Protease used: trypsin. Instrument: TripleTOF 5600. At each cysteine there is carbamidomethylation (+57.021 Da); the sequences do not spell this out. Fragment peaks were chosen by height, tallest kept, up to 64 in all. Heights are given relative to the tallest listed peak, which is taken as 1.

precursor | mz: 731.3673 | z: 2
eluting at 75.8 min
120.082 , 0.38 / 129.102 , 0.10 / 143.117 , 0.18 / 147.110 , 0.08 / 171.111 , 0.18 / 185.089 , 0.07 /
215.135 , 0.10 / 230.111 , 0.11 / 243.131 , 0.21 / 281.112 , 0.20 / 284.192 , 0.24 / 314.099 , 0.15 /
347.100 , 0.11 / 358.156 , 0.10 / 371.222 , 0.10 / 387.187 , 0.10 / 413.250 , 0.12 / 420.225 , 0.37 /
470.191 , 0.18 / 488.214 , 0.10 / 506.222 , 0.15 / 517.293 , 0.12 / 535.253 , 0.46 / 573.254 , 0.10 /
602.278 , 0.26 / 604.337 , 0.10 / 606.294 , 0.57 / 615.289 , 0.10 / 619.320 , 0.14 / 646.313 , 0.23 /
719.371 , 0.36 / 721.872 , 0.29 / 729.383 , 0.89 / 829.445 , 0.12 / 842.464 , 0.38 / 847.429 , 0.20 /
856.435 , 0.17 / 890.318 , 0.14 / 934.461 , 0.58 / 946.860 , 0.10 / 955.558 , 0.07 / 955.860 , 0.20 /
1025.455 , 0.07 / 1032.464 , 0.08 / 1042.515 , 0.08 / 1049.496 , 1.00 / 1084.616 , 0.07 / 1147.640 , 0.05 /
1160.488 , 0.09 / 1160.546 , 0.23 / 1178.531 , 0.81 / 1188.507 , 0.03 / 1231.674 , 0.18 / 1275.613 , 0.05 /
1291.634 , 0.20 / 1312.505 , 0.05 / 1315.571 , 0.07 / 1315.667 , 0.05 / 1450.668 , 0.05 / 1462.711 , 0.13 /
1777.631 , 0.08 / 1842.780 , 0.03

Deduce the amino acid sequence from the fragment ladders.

The precursor at m/z 731.3673 with charge 2+ has a neutral mass of 1460.720 Da.

y series from the C-terminal end, starting value H2O + H+ (19.018):
y1 147.110: +128.092 = K
y3 420.225: +273.115 = a gap that fits C(+57.02) + L/I, or S + W (order open)
y4 535.253: +115.028 = D
y5 606.294: +71.041 = A
y6 719.371: +113.077 = L/I
y7 847.429: +128.058 = Q
y8 934.461: +87.032 = S
y9 1049.496: +115.035 = D
y10 1178.531: +129.035 = E
y11 1291.634: +113.103 = L/I
From the last y ion to the intact peptide (MH+): 170.09 = a gap that fits A + V, or G + L/I (order open)

For the b series, read from the N-terminus and start from a proton (1.007):
b2 171.111: +170.104 = a gap that fits A + V, or G + L/I (order open)
b3 284.192: +113.081 = L/I
b? 615.289: +331.097 = a gap, left open
b? 856.435: +241.146 = a gap that fits L/I + Q (order open)
b? 1042.515: +186.080 = a gap that fits W, or A + D, or E + G (order open)
Whole peptide (MH+, less water) minus the last b ion: 401.20 = a gap, left open

The steps fix <gap 170.104>LEDSQLAD<gap 273.115>K, where a mass stands for residues that they leave open. Any L could be I.

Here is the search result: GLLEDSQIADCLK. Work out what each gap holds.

Gap 170.104 -> GL (170.106)
Gap 273.115 -> C[+57.0215]L (273.115)
Peptide mass: 1460.718 Da (calculated).

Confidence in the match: confident
Fragment matches:
ion	m/z
y1 +K	147.110
y3 +CL	420.225
y4 +D	535.253
y5 +A	606.294
y6 +I	719.371
y7 +Q	847.429
y8 +S	934.461
y9 +D	1049.496
y10 +E	1178.531
y11 +L	1291.634
y11++	646.313
b2 +GL	171.111
b3 +L	284.192
b6 +EDS	615.289
b8 +QI	856.435
b10 +AD	1042.515
y1-H2O	129.102
y9-NH3	1032.464
b10-NH3	1025.455
a2	143.117
internal-LE	243.131
internal-ADC	347.100
internal-LED	358.156